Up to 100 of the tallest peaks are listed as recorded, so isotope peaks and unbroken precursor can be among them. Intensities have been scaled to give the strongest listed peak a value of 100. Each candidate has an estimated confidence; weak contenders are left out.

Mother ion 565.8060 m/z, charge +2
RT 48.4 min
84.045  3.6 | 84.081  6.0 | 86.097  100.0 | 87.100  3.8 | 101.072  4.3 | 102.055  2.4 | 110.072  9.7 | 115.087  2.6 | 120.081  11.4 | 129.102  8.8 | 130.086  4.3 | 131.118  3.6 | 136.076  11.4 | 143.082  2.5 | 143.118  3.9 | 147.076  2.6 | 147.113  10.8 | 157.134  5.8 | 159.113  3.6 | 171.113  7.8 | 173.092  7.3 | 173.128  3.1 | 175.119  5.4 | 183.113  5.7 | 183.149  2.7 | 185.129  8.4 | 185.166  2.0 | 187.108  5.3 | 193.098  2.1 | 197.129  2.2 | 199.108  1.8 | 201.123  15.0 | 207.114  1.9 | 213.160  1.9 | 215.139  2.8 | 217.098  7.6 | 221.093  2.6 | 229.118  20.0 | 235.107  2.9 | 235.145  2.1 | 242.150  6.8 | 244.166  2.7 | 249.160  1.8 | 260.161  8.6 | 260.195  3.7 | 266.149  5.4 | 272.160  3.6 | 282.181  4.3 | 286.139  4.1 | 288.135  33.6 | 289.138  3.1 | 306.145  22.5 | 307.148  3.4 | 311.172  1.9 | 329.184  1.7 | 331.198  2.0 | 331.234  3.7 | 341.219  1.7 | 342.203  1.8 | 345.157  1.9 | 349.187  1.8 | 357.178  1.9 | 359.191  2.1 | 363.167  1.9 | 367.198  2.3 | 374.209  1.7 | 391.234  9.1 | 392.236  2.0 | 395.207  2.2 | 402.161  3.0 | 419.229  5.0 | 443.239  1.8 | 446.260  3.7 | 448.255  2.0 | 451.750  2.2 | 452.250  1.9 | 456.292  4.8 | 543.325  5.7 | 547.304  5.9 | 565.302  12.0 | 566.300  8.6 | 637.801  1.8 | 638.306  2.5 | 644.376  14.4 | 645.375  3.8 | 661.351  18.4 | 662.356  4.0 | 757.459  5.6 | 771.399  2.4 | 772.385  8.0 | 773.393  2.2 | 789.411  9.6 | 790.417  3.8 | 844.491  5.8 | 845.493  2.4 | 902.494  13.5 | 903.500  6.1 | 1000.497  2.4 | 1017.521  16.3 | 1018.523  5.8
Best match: IDLQNTDALK [99%]
Modifications: none
Monoisotopic mass: 1129.5979 Da
Source protein: Flavoprotein (EHO51_11415, A0A3G8M7X4)
Position in protein: 147-156
Neutral mass: 1129.597 Da
Residues whose order the peaks leave open: none
Identified fragments: 86.097 -> immonium L/I; 229.118 -> b2; 661.351 -> y6; 1017.521 -> y9; 201.123 -> a2; 902.494 -> y8; 147.113 -> y1; 789.411 -> y7; 129.102 -> y1-H2O; 185.129 -> int AL; 772.385 -> y7-NH3; 242.150 -> int LQ; 903.500 -> y8 isotope; 84.081 -> immonium K-NH3; 547.304 -> y5; 157.134 -> int AL-CO; 1018.523 -> y9 isotope; 130.086 -> y1-NH3; 101.072 -> immonium Q; 662.356 -> y6 isotope; 790.417 -> y7 isotope; 87.100 -> immonium L/I isotope; 260.195 -> y2; 446.260 -> y4; 331.234 -> y3; 84.045 -> immonium Q-NH3; 402.161 -> int NTDA; 1000.497 -> y9-NH3; 771.399 -> y7-H2O; 773.393 -> y7-NH3 isotope; 395.207 -> y7++; 451.750 -> y8++; 357.178 -> int DLQ; 452.250 -> y8++ isotope; 342.203 -> b3; 443.239 -> y8-NH3++

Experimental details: Species sampled: Methylocystis hydrogenophila. The sample: strain: SC2; material: cells. Protein cleavage by trypsin. The data come from Q Exactive.